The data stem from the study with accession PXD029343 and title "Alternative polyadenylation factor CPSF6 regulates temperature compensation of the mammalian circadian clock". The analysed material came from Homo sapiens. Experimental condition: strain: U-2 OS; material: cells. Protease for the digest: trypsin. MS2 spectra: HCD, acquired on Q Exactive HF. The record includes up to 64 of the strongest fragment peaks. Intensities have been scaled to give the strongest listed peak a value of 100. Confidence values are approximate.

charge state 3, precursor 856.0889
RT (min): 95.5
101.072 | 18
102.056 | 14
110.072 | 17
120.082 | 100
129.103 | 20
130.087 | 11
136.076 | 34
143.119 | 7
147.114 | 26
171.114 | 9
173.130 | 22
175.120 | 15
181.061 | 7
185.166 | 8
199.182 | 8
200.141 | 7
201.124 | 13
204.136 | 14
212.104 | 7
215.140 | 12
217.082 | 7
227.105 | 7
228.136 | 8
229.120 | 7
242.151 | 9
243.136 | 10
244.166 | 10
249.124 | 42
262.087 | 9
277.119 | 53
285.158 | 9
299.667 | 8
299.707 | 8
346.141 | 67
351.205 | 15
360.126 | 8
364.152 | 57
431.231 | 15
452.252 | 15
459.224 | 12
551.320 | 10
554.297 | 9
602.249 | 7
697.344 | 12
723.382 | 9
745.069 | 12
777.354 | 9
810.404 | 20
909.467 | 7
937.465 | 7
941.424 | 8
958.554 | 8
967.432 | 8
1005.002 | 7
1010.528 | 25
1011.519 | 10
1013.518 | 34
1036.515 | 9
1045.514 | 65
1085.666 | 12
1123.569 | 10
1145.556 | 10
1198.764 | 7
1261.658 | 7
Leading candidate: FESIPDM[Oxidation]LELDHLTVSGDVTFGK (0.99)
Elemental formula: C114H176N26O39S | Calculated mass: 2565.2309 Da | Bonds covered: 11 of 22 | Species: Homo sapiens | Observed mass: 2565.245 Da | Order not fixed by the main ion series: F1-E2, P5-L13, S16-D18
Explained peaks:
147.114 y1
204.136 y2
351.205 y3
452.252 y4
551.320 y5
810.404 y8
909.467 y9
1010.528 y10
1045.514 y19^2
277.119 b2
364.152 b3
129.103 y1-H2O
130.087 y1-NH3
1013.518 y19-CH4SO^2
1036.515 y19-H2O^2
346.141 b3-H2O
459.224 b4-H2O
249.124 a2
173.130 int(SI-CO)
201.124 int(SI)
215.140 int(LT)
217.082 int(ES)
229.120 int(LD)
243.136 int(LE)
360.126 int(PDM[Oxidation])
602.249 int(PDM[Oxidation]LE)
102.056 imm. E
110.072 imm. H
120.082 imm. F